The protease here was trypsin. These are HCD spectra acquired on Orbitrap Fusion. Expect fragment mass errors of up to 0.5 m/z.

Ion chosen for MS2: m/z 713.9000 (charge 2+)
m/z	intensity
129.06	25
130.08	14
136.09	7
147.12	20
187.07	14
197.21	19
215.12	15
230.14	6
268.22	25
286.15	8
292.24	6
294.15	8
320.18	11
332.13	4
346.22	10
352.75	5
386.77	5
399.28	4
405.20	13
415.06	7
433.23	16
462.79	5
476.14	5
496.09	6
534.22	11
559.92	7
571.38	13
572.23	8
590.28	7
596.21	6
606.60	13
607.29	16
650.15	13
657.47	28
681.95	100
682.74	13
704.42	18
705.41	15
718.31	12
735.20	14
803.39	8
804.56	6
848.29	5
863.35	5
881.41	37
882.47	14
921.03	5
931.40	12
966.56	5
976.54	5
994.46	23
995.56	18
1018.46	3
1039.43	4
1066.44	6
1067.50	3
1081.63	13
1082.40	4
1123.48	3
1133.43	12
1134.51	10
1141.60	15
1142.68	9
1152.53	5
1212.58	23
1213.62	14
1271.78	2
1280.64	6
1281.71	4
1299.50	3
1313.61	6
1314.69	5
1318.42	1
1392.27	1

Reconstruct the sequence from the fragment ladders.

The precursor, m/z 713.9000 with charge state 2+, has neutral mass 1425.785 Da.

y ions read from the C-terminal end; the starting point is water plus a proton (19.018):
y1 147.12: +128.10 = K/Q
y3 346.22: +199.10 = a gap, perhaps A + K/Q
y5 590.28: +244.06 = a gap, perhaps D + E, or F + P, or L/I + M, or M(+15.99) + P
y6 718.31: +128.03 = K/Q
y7 881.41: +163.10 = Y
y8 994.46: +113.05 = L/I
y9 1141.60: +147.14 = F
y10 1212.58: +70.98 = A
y11 1313.61: +101.03 = T
Remaining mass between the last y ion and MH+: 113.18 = L/I

From the N-terminus, the b series, with one proton (1.007) as its origin:
b2 215.12: +214.11 = a gap, perhaps D + V, or L/I + T
b3 286.15: +71.03 = A
b4 433.23: +147.08 = F
b(n) 966.56: +533.33 = a stretch that the mass alone does not identify
b(n) 1081.63: +115.07 = D
b(n) 1152.53: +70.90 = A
b(n) 1280.64: +128.11 = K/Q
Last b ion to MH+ minus water: 128.14 = K/Q

Across the two ladders, b 966.56 to the complement of y 590.28: 129.04 = E

Peptide match ITAFIYKEDAKK; calc. mass 1425.787 Da. Telling L from I or K from Q takes more than these masses.

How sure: confident, 99%
Fragment matches: 129.06 y1-H2O+; 136.09 Y immonium; 147.12 y1+; 187.07 a2+; 197.21 b2-H2O+; 215.12 b2+; 268.22 b3-H2O+; 286.15 b3+; 346.22 y3+; 405.20 a4+; 433.23 b4+; 571.38 y9++; 590.28 y5+; 607.29 y10++; 657.47 y11++; 718.31 y6+; 863.35 y7-H2O+; 881.41 y7+; 882.47 y7+ isotope; 966.56 b8+; 976.54 y8-H2O+; 994.46 y8+; 995.56 y8+ isotope; 1081.63 b9+; 1141.60 y9+; 1142.68 y9+ isotope; 1152.53 b10+; 1212.58 y10+; 1213.62 y10+ isotope; 1280.64 b11+; 1281.71 b11+ isotope; 1313.61 y11+; 1314.69 y11+ isotope